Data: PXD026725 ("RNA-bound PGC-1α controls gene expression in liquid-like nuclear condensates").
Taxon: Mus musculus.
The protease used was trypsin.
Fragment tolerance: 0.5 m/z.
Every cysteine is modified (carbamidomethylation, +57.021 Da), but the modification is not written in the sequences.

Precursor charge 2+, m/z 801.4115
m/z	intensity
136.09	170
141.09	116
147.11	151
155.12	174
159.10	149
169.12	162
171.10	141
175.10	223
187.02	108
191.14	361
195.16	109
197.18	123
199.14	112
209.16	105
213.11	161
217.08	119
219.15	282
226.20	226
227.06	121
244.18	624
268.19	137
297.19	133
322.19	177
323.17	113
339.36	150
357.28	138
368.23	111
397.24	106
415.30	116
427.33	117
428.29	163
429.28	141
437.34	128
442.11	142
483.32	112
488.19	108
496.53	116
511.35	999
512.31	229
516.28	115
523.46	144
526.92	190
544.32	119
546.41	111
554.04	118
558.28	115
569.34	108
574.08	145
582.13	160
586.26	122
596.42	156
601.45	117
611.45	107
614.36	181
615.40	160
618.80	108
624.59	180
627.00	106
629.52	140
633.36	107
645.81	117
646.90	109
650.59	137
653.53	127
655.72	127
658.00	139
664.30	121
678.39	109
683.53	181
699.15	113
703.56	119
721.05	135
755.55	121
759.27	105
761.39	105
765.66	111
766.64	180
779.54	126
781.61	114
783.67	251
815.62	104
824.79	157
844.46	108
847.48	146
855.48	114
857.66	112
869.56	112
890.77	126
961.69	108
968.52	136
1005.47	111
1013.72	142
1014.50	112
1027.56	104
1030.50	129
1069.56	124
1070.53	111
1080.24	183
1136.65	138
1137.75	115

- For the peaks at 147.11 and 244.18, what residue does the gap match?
  gap=97.07; residue=proline (P); residue mass=97.05

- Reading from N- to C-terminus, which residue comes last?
  That is lysine (K).

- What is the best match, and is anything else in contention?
    AFEGQTNTEIPGLPK (confident, 99%)

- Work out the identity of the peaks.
  511.35 y5, 244.18 y2, 191.14 a2, 219.15 b2, 512.31 y5 13C, 226.20 y2-H2O, 147.11 y1, 357.28 y3, 968.52 y9, 1069.56 y10, 516.28 b5-NH3, 397.24 y4-NH3

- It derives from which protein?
  SH3 domain-containing protein 19 (Sh3d19, Q91X43), residues 19 to 33.

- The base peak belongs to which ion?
  For m/z 511.35, the assignment is y5: the last 5 residues (PGLPK), charge 1+.